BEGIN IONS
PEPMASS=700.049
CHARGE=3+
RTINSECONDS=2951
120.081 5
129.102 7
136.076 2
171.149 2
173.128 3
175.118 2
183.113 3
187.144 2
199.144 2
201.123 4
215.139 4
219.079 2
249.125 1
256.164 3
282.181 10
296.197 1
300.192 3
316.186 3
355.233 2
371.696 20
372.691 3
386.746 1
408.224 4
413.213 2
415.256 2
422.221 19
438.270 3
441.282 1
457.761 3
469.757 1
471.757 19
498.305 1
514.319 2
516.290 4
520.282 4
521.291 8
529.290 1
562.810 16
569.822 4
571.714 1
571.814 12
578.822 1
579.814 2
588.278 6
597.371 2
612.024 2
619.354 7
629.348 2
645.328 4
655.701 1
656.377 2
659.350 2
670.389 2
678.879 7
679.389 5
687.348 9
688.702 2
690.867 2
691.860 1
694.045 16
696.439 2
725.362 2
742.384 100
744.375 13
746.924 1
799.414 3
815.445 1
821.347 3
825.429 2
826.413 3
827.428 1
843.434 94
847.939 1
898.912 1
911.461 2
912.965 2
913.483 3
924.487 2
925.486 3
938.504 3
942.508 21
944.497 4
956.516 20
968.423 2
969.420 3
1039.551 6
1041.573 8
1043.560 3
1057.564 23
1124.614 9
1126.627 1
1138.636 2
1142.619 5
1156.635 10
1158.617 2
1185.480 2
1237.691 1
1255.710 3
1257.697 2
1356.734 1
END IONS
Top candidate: DMKNVVGVVVTLTPENNLR (confidence 99%)
Monoisotopic mass: 2097.1252 Da
Matched intensity: 86%
Bond coverage: 12 of 18
Neutral mass: 2097.125 Da
Peak annotations: y1 175.118; y4 516.290; y5 645.328; y6 742.384; y6++ 371.696; y8 956.516; y9 1057.564; y9++ 529.290; y10 1156.635; y10++ 578.822; b5 588.278; b6 687.348; b7 744.375; b7++ 372.691; b8 843.434; b8++ 422.221; b9 942.508; b9++ 471.757; b10 1041.573; b10++ 521.291; b11 1142.619; b11++ 571.814; b12 1255.710; b13 1356.734; b13++ 678.879; y6-NH3 725.362; y8-H2O 938.504; y8-H2O++ 469.757; y9-H2O 1039.551; y9-H2O++ 520.282; y10-H2O 1138.636; y10-H2O++ 569.822; y14-H2O++ 746.924; b8-H2O 825.429; b8-NH3 826.413; b8-H2O++ 413.213; b9-H2O 924.487; b9-NH3 925.486; b11-H2O 1124.614; b11-H2O++ 562.810; b12-H2O 1237.691; b12-H2O++ 619.354; a2 219.079; a6 659.350; a8 815.445; parent-H2O+++ 694.045; int. VV-CO 171.149; int. VT-CO 173.128; int. VT-H2O 183.113; int. TL-CO 187.144; int. VV 199.144; int. VT 201.123; int. TL 215.139; int. VVG 256.164; int. VVT-H2O 282.181; int. VVT 300.192; int. TLT 316.186; int. VVGV 355.233; int. VTLT 415.256; int. KNVV 441.282

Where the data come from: Experimental condition: run type: standard. Fragmentation by HCD. Material: synthetic peptides.